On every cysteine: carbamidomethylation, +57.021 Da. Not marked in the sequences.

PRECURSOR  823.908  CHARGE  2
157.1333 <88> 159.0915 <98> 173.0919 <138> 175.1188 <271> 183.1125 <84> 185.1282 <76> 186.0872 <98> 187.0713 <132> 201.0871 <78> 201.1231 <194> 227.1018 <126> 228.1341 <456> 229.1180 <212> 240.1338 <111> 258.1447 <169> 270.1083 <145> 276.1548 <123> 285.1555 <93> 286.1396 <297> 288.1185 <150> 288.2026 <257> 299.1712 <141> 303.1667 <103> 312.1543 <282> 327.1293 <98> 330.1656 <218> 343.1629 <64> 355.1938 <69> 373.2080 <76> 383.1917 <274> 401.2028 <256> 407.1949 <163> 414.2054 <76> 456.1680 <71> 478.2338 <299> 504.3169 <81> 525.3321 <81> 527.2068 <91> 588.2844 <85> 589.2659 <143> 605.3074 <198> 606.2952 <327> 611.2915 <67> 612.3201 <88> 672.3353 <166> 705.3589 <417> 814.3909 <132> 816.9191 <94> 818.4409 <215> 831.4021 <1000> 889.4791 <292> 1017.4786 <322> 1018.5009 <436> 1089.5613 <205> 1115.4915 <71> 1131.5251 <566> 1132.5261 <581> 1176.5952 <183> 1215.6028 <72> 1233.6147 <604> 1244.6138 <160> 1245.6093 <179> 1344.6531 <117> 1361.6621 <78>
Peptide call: ADVQGSAEAIVQAMEK, probability 99%
Mods: none
Formula: C68H115N19O26S
Calculated monoisotopic mass: 1645.7981 Da
Cleavages seen: 12 of 15
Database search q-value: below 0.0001
Protein match: Translation initiation factor IF-2 (infB, Q5LWL4)
Position in protein: 640-655
Protein's organism: Ruegeria pomeroyi
Order not shown by the fragments: A1-D2, A7-E8, E15-K16
Peak identities:
- 276.1548: y_2
- 407.1949: y_3
- 478.2338: y_4
- 606.2952: y_5
- 705.3589: y_6
- 818.4409: y_7
- 889.4791: y_8
- 1089.5613: y_10
- 1176.5952: y_11
- 1233.6147: y_12
- 1361.6621: y_13
- 187.0713: b_2
- 286.1396: b_3
- 588.2844: y_5-H2O
- 589.2659: y_5-NH3
- 1215.6028: y_12-H2O
- 1344.6531: y_13-NH3
- 672.3353: y_13-H2O++
- 258.1447: a_3
- 270.1083: int. SAE-H2O
- 285.1555: int. VQG
- 288.1185: int. SAE
- 299.1712: int. VQA
- 343.1629: int. DVQ

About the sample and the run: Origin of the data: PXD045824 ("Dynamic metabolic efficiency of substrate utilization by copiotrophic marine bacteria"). Species in the dataset: Alteromonas macleodii and Ruegeria pomeroyi DSS-3. Peptides were produced with trypsin as the protease. The peptides were measured on Orbitrap Fusion.